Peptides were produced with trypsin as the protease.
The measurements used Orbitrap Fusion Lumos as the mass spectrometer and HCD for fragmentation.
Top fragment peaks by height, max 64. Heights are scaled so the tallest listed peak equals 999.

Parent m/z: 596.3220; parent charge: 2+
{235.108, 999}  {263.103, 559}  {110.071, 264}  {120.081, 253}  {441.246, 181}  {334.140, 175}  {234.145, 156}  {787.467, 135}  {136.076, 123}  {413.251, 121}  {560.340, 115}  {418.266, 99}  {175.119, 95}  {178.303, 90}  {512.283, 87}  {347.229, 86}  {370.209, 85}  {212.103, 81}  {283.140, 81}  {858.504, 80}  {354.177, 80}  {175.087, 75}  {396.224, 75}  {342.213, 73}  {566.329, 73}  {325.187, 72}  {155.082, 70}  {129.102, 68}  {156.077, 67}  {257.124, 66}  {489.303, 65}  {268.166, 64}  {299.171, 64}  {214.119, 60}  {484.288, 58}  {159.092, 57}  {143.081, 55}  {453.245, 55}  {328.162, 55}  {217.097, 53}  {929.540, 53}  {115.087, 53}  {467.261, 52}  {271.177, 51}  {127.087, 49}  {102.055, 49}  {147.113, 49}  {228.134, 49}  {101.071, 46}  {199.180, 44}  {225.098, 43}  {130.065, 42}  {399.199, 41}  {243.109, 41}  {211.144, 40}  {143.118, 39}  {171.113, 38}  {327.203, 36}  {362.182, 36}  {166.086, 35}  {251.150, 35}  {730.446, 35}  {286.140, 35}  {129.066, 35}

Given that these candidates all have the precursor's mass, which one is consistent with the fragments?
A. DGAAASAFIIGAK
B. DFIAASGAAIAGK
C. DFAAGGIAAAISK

C = DFAAGGIAAAISK. For the b and y ions, the match counts are 1 for A, 3 for B and 12 for C.

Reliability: secure
Peak assignments: y1 at 147.113; y2 at 234.145; y3 at 347.229; y4 at 418.266; y5 at 489.303; y6 at 560.340; y8 at 730.446; y9 at 787.467; y10 at 858.504; y11 at 929.540; b2 at 263.103; b3 at 334.140; y1-H2O at 129.102; a2 at 235.108; AG-CO internal at 101.071; AA-CO internal at 115.087; AG internal at 129.066; AA internal at 143.081; GI-CO internal at 143.118; GI internal at 171.113; AAA internal at 214.119; GGI internal at 228.134; AAGG internal at 257.124; AGGI internal at 299.171; IAAA internal at 327.203; imm(F) at 120.081